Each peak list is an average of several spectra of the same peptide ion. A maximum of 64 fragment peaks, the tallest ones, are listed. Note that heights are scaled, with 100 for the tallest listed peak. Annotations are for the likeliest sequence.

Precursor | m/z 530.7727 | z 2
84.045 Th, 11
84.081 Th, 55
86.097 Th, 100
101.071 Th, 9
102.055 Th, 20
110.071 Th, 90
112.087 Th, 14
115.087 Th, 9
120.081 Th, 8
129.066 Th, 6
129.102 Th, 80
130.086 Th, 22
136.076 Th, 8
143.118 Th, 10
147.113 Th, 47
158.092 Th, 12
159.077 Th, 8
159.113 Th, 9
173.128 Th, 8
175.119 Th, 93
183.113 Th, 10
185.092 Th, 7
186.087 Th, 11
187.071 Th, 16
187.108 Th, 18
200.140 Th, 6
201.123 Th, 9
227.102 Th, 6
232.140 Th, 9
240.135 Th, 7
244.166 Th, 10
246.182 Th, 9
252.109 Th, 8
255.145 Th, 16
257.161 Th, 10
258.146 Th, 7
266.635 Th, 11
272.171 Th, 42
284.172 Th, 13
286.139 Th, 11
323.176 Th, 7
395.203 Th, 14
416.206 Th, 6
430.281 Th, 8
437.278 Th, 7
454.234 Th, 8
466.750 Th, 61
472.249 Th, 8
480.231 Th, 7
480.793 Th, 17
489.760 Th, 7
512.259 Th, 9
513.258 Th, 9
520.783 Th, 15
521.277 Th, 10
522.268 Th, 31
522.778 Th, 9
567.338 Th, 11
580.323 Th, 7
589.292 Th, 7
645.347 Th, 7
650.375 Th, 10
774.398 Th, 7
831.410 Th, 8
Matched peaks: y1 (175.119), y5 (589.292), b4 (472.249), y1-NH3 (158.092), y5-H2O++ (286.139), b4-H2O (454.234), precursor-NH3++ (522.268), imm E-H2O (84.045), imm L/I (86.097), imm E (102.055), imm R-NH3 (112.087), precursor-NH3++ isotope (522.778)
Candidates, best first:
1) RLSDEVADR: good
Modifications: none; Calculated mass: 1059.5309 Da; Matched intensity: 28%; Backbone bonds with an ion: 2 of 8; Source protein: Putative L-lactate dehydrogenase operon regulatory protein (lldR, P0ACL7); Species: Escherichia coli

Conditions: Sample source (organism): Escherichia coli. Note that fragmentation was by HCD.